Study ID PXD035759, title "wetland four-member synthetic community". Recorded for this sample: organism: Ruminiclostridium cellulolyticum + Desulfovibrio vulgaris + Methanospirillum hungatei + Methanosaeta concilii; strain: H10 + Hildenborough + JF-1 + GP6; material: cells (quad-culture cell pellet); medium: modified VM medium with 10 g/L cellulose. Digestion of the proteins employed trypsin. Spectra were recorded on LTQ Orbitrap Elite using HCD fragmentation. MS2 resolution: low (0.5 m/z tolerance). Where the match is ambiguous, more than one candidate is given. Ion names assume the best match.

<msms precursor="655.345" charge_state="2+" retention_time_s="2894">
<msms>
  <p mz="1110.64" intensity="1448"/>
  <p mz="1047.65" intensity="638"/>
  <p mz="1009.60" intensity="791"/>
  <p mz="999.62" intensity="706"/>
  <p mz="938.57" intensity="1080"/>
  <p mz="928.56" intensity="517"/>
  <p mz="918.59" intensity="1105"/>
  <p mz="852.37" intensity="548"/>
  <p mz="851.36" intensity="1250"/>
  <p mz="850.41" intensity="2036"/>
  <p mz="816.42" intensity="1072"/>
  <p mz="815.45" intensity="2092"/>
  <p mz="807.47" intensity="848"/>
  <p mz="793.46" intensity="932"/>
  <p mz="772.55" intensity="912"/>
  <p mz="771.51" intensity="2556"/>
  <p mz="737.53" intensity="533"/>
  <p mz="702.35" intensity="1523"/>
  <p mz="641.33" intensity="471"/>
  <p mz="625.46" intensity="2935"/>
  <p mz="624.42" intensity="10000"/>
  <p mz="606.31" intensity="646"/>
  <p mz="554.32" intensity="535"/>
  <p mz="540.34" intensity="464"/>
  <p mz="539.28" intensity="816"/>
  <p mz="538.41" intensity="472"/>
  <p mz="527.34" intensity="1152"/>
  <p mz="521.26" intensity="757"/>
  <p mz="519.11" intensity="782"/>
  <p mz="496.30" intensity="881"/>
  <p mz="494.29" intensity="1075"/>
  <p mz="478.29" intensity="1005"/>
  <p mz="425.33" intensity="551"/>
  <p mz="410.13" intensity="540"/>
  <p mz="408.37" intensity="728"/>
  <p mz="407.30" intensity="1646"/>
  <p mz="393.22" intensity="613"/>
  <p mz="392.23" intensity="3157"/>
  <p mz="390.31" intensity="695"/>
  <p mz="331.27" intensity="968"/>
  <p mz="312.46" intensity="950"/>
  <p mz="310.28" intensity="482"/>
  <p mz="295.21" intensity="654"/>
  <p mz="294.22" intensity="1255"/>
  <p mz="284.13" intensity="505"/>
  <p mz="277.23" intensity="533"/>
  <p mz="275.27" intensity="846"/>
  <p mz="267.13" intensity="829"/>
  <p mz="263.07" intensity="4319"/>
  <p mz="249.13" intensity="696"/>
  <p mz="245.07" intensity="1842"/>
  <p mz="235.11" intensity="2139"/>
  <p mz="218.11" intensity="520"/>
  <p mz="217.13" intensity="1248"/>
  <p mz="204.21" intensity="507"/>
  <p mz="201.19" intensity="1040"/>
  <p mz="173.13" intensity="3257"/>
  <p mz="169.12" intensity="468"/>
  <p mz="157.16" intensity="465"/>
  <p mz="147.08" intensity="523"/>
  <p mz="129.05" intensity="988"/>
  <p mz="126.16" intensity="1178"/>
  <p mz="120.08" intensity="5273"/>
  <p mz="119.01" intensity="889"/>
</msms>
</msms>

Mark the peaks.
y1-H2O = 129.05 | y1 = 147.08 | y2-NH3 = 201.19 | a2 = 235.11 | b2-H2O = 245.07 | b2 = 263.07 | y3 = 331.27 | b3 = 392.23 | b3 M+1 = 393.22 | b4-H2O = 521.26 | y5 = 527.34 | b4 = 539.28 | y6 = 624.42 | y6 M+1 = 625.46 | y7 = 771.51 | y7 M+1 = 772.55 | y8 = 918.59 | y9 = 1047.65

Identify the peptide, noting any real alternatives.
FDEFFPPVIAK [high, 99%]

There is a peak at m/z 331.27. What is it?
Assignment for m/z 331.27: y3, i.e. the last 3 residues (IAK), charge 1+.

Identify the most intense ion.
m/z 624.42 is due to y6, that is, the last 6 residues (PPVIAK), charge 1+.

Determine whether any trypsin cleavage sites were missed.
The peptide contains none.

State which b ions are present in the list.
b2, b3 and b4.